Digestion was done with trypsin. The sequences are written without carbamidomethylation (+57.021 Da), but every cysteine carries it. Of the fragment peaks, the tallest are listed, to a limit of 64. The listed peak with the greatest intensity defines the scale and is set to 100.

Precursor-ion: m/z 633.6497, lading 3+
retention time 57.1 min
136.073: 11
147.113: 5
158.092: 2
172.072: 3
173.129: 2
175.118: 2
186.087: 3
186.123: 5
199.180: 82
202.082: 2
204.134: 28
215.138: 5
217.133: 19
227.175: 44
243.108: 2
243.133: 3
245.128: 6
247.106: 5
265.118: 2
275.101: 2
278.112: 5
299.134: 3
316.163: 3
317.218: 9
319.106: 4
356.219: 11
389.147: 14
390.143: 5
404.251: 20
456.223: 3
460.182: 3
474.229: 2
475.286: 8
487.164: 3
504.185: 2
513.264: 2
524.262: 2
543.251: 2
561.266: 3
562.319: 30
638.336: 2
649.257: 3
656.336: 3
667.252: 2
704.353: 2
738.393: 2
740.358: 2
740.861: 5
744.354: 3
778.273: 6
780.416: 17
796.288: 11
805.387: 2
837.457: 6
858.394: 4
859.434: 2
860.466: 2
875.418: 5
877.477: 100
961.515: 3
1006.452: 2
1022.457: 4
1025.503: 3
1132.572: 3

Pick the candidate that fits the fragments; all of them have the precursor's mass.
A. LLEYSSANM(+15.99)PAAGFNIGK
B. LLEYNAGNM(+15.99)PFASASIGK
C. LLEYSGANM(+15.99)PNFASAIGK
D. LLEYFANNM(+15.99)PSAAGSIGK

Which one? B, LLEYNAGNM(+15.99)PFASASIGK. Matched b and y ions per candidate: 5 for A, 13 for B, 6 for C and 6 for D.

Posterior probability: 99%
Annotated peaks:
| m/z | ion |
|---|---|
| 136.073 | immonium Y |
| 147.113 | y(1) |
| 158.092 | internal NA-CO |
| 172.072 | internal GN |
| 186.087 | internal NA |
| 186.123 | y(2)-H2O |
| 199.180 | a(2) |
| 204.134 | y(2) |
| 215.138 | internal LE-CO |
| 217.133 | internal PF-CO |
| 227.175 | b(2) |
| 243.108 | internal NAG |
| 243.133 | internal LE |
| 245.128 | internal PF |
| 278.112 | internal YN |
| 316.163 | internal PFA |
| 317.218 | y(3) |
| 319.106 | internal GNM(+15.99) |
| 356.219 | b(3) |
| 390.143 | internal AGNM(+15.99) |
| 404.251 | y(4) |
| 475.286 | y(5) |
| 561.266 | y(11)-NH3²⁺ |
| 562.319 | y(6) |
| 704.353 | b(6) |
| 744.354 | b(7)-NH3 |
| 780.416 | y(8) |
| 858.394 | b(8)-NH3 |
| 875.418 | b(8) |
| 877.477 | y(9) |
| 1022.457 | b(9) |